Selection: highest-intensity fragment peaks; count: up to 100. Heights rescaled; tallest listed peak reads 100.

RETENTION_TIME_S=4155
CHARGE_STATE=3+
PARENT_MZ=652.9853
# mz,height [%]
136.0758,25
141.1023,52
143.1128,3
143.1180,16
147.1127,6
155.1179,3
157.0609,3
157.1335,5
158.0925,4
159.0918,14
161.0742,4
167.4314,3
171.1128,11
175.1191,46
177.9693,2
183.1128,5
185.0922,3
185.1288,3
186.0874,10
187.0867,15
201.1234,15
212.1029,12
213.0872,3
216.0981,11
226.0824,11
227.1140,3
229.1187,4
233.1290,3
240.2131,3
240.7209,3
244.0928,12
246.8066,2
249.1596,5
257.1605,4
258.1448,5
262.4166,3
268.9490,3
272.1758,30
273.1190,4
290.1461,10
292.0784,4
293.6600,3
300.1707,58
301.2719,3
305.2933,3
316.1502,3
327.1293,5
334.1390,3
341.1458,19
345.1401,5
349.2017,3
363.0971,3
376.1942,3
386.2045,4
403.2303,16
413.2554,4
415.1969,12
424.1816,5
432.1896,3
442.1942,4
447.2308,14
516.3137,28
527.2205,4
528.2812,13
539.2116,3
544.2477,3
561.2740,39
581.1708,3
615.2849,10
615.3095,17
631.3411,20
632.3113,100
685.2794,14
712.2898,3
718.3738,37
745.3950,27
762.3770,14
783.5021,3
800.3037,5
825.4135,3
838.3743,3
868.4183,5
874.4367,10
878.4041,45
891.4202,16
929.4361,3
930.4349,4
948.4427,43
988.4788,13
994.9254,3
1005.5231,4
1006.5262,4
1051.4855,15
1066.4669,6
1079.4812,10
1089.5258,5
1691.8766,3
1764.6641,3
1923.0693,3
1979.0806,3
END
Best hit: IWLDPNETNEIANANSR, high
PTMs: none | Molecular formula: C83H129N25O30 | Precursor mass error: +0.2 ppm | Bond coverage: 12 of 16 | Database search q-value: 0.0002 | Measured neutral mass: 1955.934 Da | Order not fixed by the main ion series: I1-W2, P5-E7, N15-S16
Annotated peaks: 175.12 [y1], 376.19 [y3], 447.23 [y4], 561.27 [y5], 632.31 [y6], 745.40 [y7], 874.44 [y8], 988.48 [y9], 1089.53 [y10], 300.17 [b2], 413.26 [b3], 528.28 [b4], 868.42 [b7], 158.09 [y1-NH3], 544.25 [y5-NH3], 615.28 [y6-NH3], 272.18 [a2], 273.12 [int. ANS], 327.13 [int. DPN], 341.15 [int. PNE], 345.14 [int. NET], 415.20 [int. WLD], 442.19 [int. PNET], 685.28 [int. PNETNE], 159.09 [immonium W]
Likely interfering peptide: VTREEFEGMC(cam)SDLLDR [z=3] - 201.12 [b2], 290.15 [y2], 403.23 [y3], 516.31 [y4], 615.31 [b5], 631.34 [y5], 718.37 [y6], 762.38 [b6], 878.40 [y7], 891.42 [b7], 948.44 [b8], 1066.47 [y9], 1079.48 [b9]

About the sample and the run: The proteins had been digested by trypsin. The instrument was Q Exactive.